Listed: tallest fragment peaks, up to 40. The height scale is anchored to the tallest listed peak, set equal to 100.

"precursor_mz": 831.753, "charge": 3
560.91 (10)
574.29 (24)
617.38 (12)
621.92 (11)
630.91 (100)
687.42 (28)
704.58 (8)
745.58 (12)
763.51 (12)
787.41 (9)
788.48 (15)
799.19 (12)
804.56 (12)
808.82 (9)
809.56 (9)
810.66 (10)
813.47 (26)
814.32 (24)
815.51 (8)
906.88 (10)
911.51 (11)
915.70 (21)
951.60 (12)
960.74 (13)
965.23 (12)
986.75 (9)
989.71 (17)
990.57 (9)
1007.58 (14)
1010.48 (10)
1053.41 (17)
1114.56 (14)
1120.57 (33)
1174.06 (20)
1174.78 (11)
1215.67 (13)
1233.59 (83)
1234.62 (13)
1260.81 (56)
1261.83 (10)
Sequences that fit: {"ENYSAVVDELIPDLM[Oxidation]TLGEIQK": "90%"}
Modifications: oxidation on M15
Chemical formula: C109H177N25O39S
Theoretical neutral mass: 2492.2356 Da
Intensity explained: 65%
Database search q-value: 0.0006
Protein match: Flagellar biosynthesis protein FlhA (flhA, A0AB74QEE4)
Species: Clostridioides difficile
Order not shown by the fragments: E1-A5, P12-M15, T16-L17, G18-E19, I20-K22
Explained peaks: 574.29 -> y5, 788.48 -> y7, 1260.81 -> y11, 630.91 -> y11 2+, 808.82 -> y14 2+, 915.70 -> y16 2+, 965.23 -> y17 2+, 763.51 -> b7, 1007.58 -> b9, 1120.57 -> b10, 1233.59 -> b11, 617.38 -> b11 2+, 960.74 -> b17 2+, 1053.41 -> b19 2+, 1215.67 -> b11-H2O, 951.60 -> b17-H2O 2+, 687.42 -> y6 or y12 2+, 1234.62 -> b11 M+1, 1261.83 -> y11 M+1

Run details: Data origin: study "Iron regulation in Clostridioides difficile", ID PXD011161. The specimen is from Clostridioides difficile 050-P50-2011. Cells lysed by sonication in urea/thiourea/CHAPS buffer, acetone precipitation, SDS-PAGE with lanes cut into 10 slices, in-gel trypsin digestion; nanoLC (self-packed C18, 80 min acetic acid/acetonitrile gradient) on an Orbitrap Elite. Experimental condition: material: cells (cytoplasmic proteome); genotype: wild type; treatment: high iron; dose: 15 µM iron; time: exponential growth phase; medium: Clostridium difficile minimal medium (CDMM). The enzyme used for digestion was trypsin. MS2 spectra: CID, acquired on LTQ Orbitrap Elite. MS2 resolution: low (0.5 m/z tolerance).